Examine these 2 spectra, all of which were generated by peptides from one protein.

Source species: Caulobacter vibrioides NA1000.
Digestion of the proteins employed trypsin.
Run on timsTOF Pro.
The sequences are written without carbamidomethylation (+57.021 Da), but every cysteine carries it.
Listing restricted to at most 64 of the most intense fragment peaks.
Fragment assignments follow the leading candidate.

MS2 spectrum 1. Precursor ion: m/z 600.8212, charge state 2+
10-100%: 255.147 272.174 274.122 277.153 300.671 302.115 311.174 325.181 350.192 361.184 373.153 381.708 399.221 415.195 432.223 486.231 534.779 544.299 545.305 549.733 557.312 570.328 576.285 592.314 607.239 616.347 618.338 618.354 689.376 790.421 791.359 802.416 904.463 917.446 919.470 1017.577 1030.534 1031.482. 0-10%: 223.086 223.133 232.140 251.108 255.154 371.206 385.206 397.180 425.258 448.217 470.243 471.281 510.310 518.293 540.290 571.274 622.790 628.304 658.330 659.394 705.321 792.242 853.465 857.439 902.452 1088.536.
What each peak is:
y2	232.140
internal DW	302.115
y3	361.184
internal WAL	371.206
internal DWA	373.153
internal ALAE	385.206
b4	399.221
y4-NH3	415.195
y4	432.223
internal LDWA	486.231
y5	545.305
precursor-NH3++	592.314
y6	616.347
y7	802.416
y8	917.446
y9	1030.534
Peptide call: AVLDWALAEGR 0.99

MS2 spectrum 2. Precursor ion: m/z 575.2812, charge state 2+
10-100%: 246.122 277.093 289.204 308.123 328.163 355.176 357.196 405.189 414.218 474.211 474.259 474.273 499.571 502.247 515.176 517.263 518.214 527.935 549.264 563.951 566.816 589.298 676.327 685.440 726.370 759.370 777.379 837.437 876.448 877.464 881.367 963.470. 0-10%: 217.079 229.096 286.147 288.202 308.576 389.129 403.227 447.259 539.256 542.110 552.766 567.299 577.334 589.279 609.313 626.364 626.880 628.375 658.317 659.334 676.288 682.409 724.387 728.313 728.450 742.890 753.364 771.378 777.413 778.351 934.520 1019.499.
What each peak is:
a2	246.122
y5-H2O++	286.147
y2	288.202
b3-H2O	355.176
internal SDAD	389.129
y3	403.227
y4	474.273
y5	589.298
y6-H2O	658.317
b6	676.288
y6	676.327
y7-H2O	759.370
y7	777.379
y8	876.448
y9	963.470
Peptide call: WSVTSDADLR 0.99

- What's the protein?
  DNA 3'-5' helicase (addA, A0A0H3CCR6).

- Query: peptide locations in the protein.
  WSVTSDADLR (70-79), AVLDWALAEGR (700-710).

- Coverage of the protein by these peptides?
  21 of 1153 residues (2%).